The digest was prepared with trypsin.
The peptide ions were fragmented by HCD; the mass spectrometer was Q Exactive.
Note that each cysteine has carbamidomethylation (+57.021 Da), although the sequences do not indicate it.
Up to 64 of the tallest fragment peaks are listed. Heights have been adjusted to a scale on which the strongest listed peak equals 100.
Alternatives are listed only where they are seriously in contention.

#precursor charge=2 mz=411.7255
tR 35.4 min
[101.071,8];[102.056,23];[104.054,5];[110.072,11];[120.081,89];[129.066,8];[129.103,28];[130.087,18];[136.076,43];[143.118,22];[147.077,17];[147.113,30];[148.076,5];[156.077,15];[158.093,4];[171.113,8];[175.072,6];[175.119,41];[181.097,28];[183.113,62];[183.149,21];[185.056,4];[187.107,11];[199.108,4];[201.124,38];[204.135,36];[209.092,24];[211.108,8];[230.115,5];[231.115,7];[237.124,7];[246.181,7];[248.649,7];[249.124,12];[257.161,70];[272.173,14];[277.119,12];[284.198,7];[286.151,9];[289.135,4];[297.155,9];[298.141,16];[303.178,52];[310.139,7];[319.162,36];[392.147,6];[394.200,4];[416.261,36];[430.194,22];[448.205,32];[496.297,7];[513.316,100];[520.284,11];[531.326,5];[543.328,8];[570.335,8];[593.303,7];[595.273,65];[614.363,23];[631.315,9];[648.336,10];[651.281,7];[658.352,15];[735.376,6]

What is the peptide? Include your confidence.
[Gln->pyro-Glu]-QPTPIQR, strong

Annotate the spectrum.
101.07 is imm Q; 158.09 is y1-NH3+; 175.12 is y1+; 181.10 is a2+; 209.09 is b2+; 248.65 is y4-NH3++; 257.16 is y4++; 286.15 is y2-NH3+; 303.18 is y2+; 310.14 is b3+; 416.26 is y3+; 513.32 is y4+; 614.36 is y5+; 631.32 is b6-NH3+; 648.34 is b6+